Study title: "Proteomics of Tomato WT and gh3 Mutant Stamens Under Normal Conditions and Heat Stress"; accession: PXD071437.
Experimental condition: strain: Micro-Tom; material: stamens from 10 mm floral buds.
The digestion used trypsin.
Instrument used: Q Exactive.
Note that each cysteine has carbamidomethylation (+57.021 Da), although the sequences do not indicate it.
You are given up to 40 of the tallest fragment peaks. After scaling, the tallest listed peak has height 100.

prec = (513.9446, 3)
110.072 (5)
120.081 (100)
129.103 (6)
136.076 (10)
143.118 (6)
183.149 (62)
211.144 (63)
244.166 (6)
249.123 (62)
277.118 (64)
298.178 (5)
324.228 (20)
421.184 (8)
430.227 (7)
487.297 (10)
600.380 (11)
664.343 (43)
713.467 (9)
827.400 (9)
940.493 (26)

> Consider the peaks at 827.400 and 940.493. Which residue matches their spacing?
For a gap of 113.093, the match is leucine or isoleucine (L/I), with residue mass 113.084.

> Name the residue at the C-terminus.
Lysine, written K.

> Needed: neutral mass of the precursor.
1538.812 Da [(m/z − 1.00728) × 3].

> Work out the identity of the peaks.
[(244.166, "y2 +PK"), (430.227, "y4 +DA"), (664.343, "y6 +PH"), (827.400, "y7 +Y"), (940.493, "y8 +L"), (277.118, "b2 +FE"), (129.103, "y1-H2O"), (298.178, "y3-NH3"), (249.123, "a2"), (183.149, "int. IP-CO"), (211.144, "int. IP"), (324.228, "int. IPI"), (421.184, "int. PHDA"), (110.072, "immonium H"), (120.081, "immonium F"), (136.076, "immonium Y")]

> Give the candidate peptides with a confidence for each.
1. FEIPILYPHDAPK (99%)